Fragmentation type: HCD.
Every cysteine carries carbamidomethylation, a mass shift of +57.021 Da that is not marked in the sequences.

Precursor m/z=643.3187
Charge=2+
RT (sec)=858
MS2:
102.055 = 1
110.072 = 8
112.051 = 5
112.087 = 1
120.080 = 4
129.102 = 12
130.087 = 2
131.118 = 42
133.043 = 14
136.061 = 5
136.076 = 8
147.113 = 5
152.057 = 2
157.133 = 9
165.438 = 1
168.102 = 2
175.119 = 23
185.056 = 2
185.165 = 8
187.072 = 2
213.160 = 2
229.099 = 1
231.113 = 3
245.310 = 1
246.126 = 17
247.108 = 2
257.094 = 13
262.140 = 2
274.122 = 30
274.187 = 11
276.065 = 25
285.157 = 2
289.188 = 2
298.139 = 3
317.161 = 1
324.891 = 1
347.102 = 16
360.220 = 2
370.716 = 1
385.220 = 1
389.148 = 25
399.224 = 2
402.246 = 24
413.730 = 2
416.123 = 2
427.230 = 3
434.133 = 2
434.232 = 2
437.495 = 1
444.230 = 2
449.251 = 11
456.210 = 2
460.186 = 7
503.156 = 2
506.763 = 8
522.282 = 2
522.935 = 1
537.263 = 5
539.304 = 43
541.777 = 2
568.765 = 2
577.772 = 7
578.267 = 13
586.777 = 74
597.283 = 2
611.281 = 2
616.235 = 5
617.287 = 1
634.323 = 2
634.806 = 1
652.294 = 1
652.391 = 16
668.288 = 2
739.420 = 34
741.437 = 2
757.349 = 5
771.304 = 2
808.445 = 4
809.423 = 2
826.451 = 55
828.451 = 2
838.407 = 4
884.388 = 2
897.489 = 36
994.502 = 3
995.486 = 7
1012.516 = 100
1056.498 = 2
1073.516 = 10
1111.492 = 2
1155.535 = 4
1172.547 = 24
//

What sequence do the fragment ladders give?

The precursor m/z of 643.3187 at charge 2+ translates to a neutral mass of 1284.623 Da.

y ions: C-terminus first, starting mass water plus a proton (19.018):
y1 175.119: +156.101 = R
y2 274.187: +99.068 = V
y3 402.246: +128.059 = Q
y4 539.304: +137.058 = H
y5 652.391: +113.087 = L/I
y6 739.420: +87.029 = S
y7 826.451: +87.031 = S
y8 897.489: +71.038 = A
y9 1012.516: +115.027 = D
y10 1172.547: +160.031 = C(+57.02)
MH+ minus the last y ion: 113.08 = L/I

The b ladder begins at 1.007 (a proton) and is read from the N-terminus:
b2 274.122: +273.115 = a gap consistent with C(+57.02) + L/I, or S + W
b3 389.148: +115.026 = D
b4 460.186: +71.038 = A
b(n) 884.388: +424.202 = residues not identified by this step
Subtracting water and the last b ion from MH+: 383.23 = residues not identified by this step

The match is ICDASSLHQVR (calculated mass 1284.624 Da). These steps cannot tell L from I.

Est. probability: 99%
Fragment assignments:
* 175.119 = y1+
* 274.187 = y2+
* 402.246 = y3+
* 539.304 = y4+
* 652.391 = y5+
* 739.420 = y6+
* 826.451 = y7+
* 413.730 = y7++
* 897.489 = y8+
* 449.251 = y8++
* 1012.516 = y9+
* 506.763 = y9++
* 1172.547 = y10+
* 586.777 = y10++
* 274.122 = b2+
* 389.148 = b3+
* 460.186 = b4+
* 884.388 = b8+
* 385.220 = y3-NH3+
* 522.282 = y4-NH3+
* 808.445 = y7-H2O+
* 809.423 = y7-NH3+
* 994.502 = y9-H2O+
* 995.486 = y9-NH3+
* 577.772 = y10-H2O++
* 578.267 = y10-NH3++
* 616.235 = b6-H2O+
* 246.126 = a2+
* 634.806 = parent-NH3++
* 187.072 = DA internal
* 276.065 = CD internal
* 347.102 = CDA internal
* 434.133 = CDAS internal
* 110.072 = imm H
* 112.087 = imm R-NH3
* 133.043 = imm C(cam)